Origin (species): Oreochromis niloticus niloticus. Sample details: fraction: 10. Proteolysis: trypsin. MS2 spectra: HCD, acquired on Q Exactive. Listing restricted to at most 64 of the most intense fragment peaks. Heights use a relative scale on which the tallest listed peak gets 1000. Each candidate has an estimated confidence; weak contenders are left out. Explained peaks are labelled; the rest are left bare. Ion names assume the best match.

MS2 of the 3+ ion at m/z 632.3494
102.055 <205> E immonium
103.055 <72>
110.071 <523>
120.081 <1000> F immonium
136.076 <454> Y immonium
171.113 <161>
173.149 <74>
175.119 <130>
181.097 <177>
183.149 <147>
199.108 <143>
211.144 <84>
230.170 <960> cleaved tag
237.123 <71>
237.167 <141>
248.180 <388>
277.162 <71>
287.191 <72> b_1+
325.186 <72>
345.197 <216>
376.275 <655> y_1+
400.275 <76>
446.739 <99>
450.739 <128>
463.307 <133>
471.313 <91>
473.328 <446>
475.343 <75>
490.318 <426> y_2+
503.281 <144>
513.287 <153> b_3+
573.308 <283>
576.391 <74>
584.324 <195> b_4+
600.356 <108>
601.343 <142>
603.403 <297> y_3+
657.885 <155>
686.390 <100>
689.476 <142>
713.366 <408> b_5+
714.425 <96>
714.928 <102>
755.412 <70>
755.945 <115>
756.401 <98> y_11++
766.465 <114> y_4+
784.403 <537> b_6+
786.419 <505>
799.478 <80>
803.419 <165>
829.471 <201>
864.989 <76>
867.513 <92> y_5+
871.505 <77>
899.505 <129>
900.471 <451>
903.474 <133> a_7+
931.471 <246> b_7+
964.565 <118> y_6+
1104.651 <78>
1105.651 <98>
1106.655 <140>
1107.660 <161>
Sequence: (+229.16)-GPEAEAFPTYLNK(+229.16), very strong, 99%
Elemental formula: C82[13C]8H137N17[15N]2O25
Calculated monoisotopic mass: 1894.0242 Da
Precursor mass error: +1.1 ppm
Share of listed intensity explained: 46%
Bond coverage: 12 of 12
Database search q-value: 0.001
Protein's organism: Oreochromis niloticus
Observed mass: 1894.026 Da